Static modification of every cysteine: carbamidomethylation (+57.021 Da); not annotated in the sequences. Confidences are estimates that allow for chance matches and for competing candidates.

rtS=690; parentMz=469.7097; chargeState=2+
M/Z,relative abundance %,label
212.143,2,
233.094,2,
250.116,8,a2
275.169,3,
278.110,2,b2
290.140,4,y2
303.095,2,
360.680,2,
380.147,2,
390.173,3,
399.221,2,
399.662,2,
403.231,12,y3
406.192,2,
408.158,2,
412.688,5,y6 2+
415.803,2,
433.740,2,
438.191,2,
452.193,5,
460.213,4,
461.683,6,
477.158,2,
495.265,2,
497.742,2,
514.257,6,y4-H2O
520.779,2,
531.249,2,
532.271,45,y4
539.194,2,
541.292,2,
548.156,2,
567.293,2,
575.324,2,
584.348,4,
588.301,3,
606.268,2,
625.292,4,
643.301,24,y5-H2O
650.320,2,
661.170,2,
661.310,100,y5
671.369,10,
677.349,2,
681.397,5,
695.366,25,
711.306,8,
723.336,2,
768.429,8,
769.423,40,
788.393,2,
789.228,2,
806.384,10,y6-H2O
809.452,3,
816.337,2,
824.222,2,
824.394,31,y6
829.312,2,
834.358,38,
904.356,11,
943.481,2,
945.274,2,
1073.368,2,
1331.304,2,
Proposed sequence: NYEELDR (prob. 95%)
Mods: none; Molecular formula: C39H59N11O16; Theoretical neutral mass: 937.4141 Da; Precursor error: -9.9 ppm; Explained intensity: 50%; Bond coverage: 5 of 6; From protein: Mitochondrial import inner membrane translocase subunit TIM50 (PDIGIT_LOCUS7857, A0A9W4XK09); Species: Periconia digitata

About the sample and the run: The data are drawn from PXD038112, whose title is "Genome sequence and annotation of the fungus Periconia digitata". The sample was taken from Periconia digitata. Sample conditions: strain: Y3 (CNCM I-4278); material: mycelium. The protein sample was treated with trypsin for digestion. Which instrument? timsTOF Pro.